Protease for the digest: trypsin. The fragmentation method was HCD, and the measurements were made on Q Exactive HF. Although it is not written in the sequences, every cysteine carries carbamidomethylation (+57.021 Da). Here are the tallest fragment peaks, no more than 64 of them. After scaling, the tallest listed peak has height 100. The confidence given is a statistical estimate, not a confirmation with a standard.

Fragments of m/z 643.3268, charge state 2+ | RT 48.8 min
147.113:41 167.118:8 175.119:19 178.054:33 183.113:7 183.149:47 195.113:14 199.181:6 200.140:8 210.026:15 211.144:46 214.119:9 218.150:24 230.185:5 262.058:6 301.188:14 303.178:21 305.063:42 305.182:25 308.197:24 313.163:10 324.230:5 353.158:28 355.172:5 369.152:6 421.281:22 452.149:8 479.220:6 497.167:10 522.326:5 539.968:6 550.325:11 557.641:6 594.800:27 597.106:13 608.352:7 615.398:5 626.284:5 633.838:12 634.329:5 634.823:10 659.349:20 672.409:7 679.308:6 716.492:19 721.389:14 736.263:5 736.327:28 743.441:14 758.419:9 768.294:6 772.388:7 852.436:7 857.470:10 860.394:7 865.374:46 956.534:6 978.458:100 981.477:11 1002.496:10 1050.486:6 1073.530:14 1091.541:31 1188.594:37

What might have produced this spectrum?
* PPIIEGNMESAK (99%)

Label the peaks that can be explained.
[(147.113, "y1"), (167.118, "a2"), (183.149, "internal PI-28"), (195.113, "b2"), (200.140, "y2-18"), (211.144, "internal PI"), (218.150, "y2"), (305.182, "y3"), (308.197, "b3"), (324.230, "internal PII"), (421.281, "b4"), (522.326, "a5"), (550.325, "b5"), (594.800, "y11^2+"), (679.308, "y6"), (721.389, "b7"), (736.327, "y7"), (852.436, "b8"), (865.374, "y8"), (978.458, "y9"), (981.477, "b9"), (1050.486, "b10-18"), (1073.530, "y10-18"), (1091.541, "y10"), (1188.594, "y11")]

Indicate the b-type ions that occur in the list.
b2, b3, b4, b5, b7, b8 and b9.